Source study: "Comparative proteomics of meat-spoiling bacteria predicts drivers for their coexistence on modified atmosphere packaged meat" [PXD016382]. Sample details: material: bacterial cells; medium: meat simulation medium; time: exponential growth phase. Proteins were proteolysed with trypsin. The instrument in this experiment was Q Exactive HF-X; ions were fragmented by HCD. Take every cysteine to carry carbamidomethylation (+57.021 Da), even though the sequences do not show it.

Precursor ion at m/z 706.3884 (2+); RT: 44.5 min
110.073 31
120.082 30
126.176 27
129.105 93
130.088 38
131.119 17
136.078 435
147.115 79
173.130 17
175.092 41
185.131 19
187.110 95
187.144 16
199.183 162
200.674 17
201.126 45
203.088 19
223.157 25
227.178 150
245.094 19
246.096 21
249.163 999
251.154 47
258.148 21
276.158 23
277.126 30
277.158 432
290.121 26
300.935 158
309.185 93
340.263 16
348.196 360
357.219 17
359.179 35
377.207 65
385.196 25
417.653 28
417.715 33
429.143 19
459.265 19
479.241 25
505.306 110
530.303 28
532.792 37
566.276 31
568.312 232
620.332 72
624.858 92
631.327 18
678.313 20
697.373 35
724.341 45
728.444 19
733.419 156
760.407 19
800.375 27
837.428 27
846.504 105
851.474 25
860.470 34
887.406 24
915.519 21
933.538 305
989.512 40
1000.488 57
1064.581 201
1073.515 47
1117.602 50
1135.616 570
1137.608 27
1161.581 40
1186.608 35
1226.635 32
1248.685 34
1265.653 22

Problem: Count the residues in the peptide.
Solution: Length: 12 residues.

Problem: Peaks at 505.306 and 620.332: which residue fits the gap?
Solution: A difference of 115.026 is observed; it matches aspartate (D), residue mass 115.027.

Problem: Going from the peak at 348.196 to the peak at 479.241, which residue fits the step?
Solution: The difference is 131.045, which corresponds to methionine (M), residue mass 131.040.

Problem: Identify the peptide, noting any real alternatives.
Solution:
* YIAMSILDKTEK (0.99)

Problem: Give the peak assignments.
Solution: 147.12 = y_1 | 276.16 = y_2 | 377.21 = y_3 | 505.31 = y_4 | 620.33 = y_5 | 733.42 = y_6 | 846.50 = y_7 | 933.54 = y_8 | 1064.58 = y_9 | 532.79 = y_9^2 | 1135.62 = y_10 | 568.31 = y_10^2 | 624.86 = y_11^2 | 277.16 = b_2 | 348.20 = b_3 | 479.24 = b_4 | 566.28 = b_5 | 1265.65 = b_11 | 129.11 = y_1-18 | 130.09 = y_1-17 | 258.15 = y_2-18 | 915.52 = y_8-18 | 1117.60 = y_10-18 | 249.16 = a_2 | 173.13 = internal SI-28 | 175.09 = internal AM-28 | 185.13 = internal IA | 199.18 = internal IL-28 | 201.13 = internal SI | 203.09 = internal AM | 227.18 = internal IL | 290.12 = internal AMS | 357.22 = internal LDK | 136.08 = imm. Y